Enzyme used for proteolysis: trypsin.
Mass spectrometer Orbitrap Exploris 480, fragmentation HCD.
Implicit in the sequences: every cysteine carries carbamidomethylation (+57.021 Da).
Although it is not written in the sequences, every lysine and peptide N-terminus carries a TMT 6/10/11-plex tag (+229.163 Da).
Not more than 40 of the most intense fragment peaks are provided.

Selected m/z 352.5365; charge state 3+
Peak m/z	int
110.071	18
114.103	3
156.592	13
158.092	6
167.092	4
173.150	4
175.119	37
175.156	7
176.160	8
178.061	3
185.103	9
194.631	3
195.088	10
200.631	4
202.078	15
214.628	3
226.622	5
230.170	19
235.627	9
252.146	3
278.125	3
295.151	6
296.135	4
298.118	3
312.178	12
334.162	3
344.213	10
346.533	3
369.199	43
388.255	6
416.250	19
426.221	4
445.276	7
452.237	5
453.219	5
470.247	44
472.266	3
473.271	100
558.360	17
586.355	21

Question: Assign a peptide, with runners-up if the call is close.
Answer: WGLTGHR
Chance of being right: 0.99

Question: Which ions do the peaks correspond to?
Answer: 175.119 = y1 +R, 312.178 = y2 +H, 156.592 = y2 2+, 369.199 = y3 +G, 185.103 = y3 2+, 470.247 = y4 +T, 235.627 = y4 2+, 416.250 = b1 +W, 473.271 = b2 +G, 586.355 = b3 +L, 158.092 = y1-NH3, 295.151 = y2-NH3, 452.237 = y4-H2O, 453.219 = y4-NH3, 226.622 = y4-H2O 2+, 388.255 = a1, 445.276 = a2, 558.360 = a3, 346.533 = precursor-H2O 3+, 167.092 = GH-CO internal, 195.088 = GH internal, 278.125 = TGH-H2O internal, 296.135 = TGH internal, 110.071 = imm. H, 230.170 = tag ion

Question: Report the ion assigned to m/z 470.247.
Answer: The peak at m/z 470.247 belongs to y4, i.e. the last 4 residues (TGHR), charge 1+.

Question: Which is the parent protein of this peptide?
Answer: S1/P1 Nuclease (AOB46_11540, A0A0N1KSX2, Chryseobacterium indologenes), residues 23 to 29; the same sequence is also encoded elsewhere (other genes: 5).

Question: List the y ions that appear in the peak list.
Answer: y1, y2, y3 and y4.

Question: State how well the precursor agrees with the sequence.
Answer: +0.2 ppm, based on a calculated m/z of 352.5364.